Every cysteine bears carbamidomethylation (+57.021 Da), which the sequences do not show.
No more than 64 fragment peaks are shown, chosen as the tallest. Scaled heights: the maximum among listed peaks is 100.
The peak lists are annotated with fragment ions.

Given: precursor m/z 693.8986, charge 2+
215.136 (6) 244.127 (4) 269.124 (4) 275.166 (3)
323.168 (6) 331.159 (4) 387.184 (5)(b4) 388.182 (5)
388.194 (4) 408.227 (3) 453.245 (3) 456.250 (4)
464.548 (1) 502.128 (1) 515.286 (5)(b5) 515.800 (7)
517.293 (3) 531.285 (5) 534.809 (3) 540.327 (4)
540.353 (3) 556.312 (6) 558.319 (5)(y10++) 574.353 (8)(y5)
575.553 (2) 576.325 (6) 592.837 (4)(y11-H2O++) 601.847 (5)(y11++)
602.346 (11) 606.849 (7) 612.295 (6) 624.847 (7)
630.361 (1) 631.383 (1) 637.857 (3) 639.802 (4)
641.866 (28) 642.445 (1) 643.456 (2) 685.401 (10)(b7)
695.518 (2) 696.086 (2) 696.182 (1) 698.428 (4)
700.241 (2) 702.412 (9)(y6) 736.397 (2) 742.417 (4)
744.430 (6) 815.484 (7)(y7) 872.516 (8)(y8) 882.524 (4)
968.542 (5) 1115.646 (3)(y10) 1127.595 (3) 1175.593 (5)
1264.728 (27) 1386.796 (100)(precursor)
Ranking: {"IASDKGIQLSQVK": 0.99}
Modifications: none; Theoretical neutral mass: 1385.7878 Da; Share of listed intensity explained: 43%; Cleavages seen: 7 of 12; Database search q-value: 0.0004; Protein match: Dihydrolipoamide acetyltransferase component of pyruvate dehydrogenase complex (SAMN05444388_101382, A0A1M5GET9); Protein positions: 258-270; Measured neutral mass: 1385.783 Da; Residues the ladder does not order: I1-A2, L9-K13

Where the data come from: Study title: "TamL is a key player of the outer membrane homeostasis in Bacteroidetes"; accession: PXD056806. Source species: Flavobacterium johnsoniae. Sample conditions: medium: CYE medium. Proteins were subjected to digestion with trypsin. Instrument | timsTOF Pro.